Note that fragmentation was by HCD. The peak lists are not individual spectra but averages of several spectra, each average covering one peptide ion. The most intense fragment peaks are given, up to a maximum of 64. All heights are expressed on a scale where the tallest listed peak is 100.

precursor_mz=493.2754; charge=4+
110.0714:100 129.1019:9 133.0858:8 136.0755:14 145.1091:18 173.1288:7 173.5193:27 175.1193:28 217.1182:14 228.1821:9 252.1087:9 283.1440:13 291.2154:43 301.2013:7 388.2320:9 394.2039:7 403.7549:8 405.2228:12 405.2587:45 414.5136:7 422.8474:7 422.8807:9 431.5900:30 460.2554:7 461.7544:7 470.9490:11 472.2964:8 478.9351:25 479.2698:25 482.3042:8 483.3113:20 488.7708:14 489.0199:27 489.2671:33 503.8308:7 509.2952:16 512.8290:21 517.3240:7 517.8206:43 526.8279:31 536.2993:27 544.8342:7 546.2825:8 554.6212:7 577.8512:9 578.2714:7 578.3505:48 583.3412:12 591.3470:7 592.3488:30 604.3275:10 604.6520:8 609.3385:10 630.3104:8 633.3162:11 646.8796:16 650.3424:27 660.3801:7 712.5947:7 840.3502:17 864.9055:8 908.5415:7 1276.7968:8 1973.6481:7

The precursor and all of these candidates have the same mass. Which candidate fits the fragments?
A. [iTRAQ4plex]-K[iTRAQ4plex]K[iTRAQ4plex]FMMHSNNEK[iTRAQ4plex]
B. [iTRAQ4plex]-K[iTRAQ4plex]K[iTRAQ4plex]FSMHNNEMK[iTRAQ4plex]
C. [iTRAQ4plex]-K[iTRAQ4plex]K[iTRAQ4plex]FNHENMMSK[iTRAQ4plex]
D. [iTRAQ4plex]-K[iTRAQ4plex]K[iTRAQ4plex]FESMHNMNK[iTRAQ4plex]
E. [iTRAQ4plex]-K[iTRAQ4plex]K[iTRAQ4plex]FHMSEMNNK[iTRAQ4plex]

D fits best. A count of matched b and y ions gives 1 for A, 1 for B, 2 for C, 9 for D and 3 for E.

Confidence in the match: secure, 99%
Peak annotations:
110.0714	H immonium
405.2587	y_2
517.8206	b_5-18^2
291.2154	y_1
489.2671	precursor-17^4 iso1
526.8279	b_5^2
592.3488	b_6^2
536.2993	y_3
489.0199	precursor-17^4
650.3424	y_4
479.2698	b_8^3 iso1
478.9351	b_8^3
483.3113	b_4^2
145.1091	intact tag
488.7708	precursor-18^4
583.3412	b_6-18^2
633.3162	y_4-17
388.2320	y_2-17
252.1087	int HN
394.2039	y_5^2